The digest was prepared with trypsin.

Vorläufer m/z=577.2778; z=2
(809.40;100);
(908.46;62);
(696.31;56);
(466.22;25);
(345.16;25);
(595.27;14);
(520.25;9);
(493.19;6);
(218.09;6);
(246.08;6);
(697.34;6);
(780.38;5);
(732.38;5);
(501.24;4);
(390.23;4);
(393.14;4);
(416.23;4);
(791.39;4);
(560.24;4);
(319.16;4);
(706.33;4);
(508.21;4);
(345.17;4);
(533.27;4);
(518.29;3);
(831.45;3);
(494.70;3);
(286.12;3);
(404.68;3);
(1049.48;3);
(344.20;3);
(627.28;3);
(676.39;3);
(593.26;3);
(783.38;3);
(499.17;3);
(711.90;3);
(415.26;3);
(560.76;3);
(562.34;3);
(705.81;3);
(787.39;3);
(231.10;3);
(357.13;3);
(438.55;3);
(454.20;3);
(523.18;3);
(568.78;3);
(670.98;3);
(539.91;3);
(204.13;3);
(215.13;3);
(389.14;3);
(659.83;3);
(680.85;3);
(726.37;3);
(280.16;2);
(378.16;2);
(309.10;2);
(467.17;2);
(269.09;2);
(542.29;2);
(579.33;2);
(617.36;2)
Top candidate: NMVITEFDGK (prob. 0.99)
Molecular formula: C50H80N12O17S | Calculated monoisotopic mass: 1152.5485 Da | Neutral mass: 1152.541 Da
Ions assigned: y7 = 809.40, y8 = 908.46, y6 = 696.31, y4 = 466.22, b3 = 345.16, y5 = 595.27, y9++ = 520.25, internal-TEFD = 493.19, y7-H2O = 791.39, y3 = 319.16, internal-MVI = 344.20, y2 = 204.13, internal-TEF = 378.16